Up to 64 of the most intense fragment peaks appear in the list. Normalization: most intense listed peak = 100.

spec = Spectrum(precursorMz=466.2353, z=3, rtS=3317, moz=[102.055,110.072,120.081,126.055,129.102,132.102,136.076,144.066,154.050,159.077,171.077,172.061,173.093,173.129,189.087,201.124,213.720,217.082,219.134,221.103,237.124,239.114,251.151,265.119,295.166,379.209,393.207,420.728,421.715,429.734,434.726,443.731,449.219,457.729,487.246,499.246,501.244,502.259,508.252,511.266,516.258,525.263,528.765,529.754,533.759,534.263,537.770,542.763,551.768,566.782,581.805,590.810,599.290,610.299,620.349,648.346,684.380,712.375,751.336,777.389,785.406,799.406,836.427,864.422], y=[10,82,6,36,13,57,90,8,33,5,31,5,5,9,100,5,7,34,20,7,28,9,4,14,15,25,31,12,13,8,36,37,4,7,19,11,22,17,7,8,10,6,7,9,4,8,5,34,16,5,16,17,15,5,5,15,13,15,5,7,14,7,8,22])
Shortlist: {"SEYRQSLHTYL": "high"}
Modified residues: none
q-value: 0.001
Measured neutral mass: 1395.684 Da
Order taken from the database: S1-E2, Y3-S6
Peak annotations:
132.102 y1
295.166 y2
590.810 y9++
217.082 b2
751.336 b6
864.422 b7
501.244 b8++
551.768 b9++
581.805 y9-H2O++
542.763 b9-H2O++
189.087 a2
836.427 a7
173.129 internal-SL-CO
201.124 internal-SL
221.103 internal-HT-H2O
237.124 internal-TY-CO
239.114 internal-HT
251.151 internal-LH
265.119 internal-TY
449.219 internal-EYR
102.055 immonium E
110.072 immonium H
136.076 immonium Y

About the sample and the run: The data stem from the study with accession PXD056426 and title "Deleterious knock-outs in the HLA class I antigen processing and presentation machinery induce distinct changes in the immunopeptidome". Sample origin: Homo sapiens. Recorded for this sample: strain: HAP1; material: cultured cells; extract: HLA class I immunopeptides (W6/32 immunoprecipitation). No digest: the peptides were measured without adding a protease. MS instrument: Q Exactive HF | fragmentation: HCD.